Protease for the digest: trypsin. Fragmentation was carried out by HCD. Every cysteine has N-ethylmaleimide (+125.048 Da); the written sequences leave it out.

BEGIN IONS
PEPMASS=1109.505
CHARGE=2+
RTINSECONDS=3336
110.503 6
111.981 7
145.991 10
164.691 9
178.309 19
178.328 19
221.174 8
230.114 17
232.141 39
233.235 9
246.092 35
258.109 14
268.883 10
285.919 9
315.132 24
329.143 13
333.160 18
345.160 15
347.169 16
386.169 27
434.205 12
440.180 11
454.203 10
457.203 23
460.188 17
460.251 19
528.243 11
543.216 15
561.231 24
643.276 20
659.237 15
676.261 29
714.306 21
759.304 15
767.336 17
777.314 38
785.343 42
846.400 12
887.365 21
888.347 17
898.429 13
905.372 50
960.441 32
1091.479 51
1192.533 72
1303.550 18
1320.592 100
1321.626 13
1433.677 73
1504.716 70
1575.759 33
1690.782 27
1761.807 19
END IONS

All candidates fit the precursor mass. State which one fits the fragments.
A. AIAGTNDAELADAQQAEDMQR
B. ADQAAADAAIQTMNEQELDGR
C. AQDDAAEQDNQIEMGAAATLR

B

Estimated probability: 99%
Annotated peaks:
| m/z | ion |
|---|---|
| 232.14 | y2 |
| 347.17 | y3 |
| 460.25 | y4 |
| 846.40 | y7 |
| 960.44 | y8 |
| 1091.48 | y9 |
| 1192.53 | y10 |
| 1320.59 | y11 |
| 1433.68 | y12 |
| 1504.72 | y13 |
| 1575.76 | y14 |
| 1690.78 | y15 |
| 1761.81 | y16 |
| 315.13 | b3 |
| 386.17 | b4 |
| 457.20 | b5 |
| 528.24 | b6 |
| 643.28 | b7 |
| 714.31 | b8 |
| 785.34 | b9 |
| 898.43 | b10 |
| 1303.55 | y11-NH3 |
| 440.18 | b5-NH3 |
| 767.34 | b9-H2O |
| 230.11 | internal QT |
| 246.09 | internal MN |
| 258.11 | internal EQ |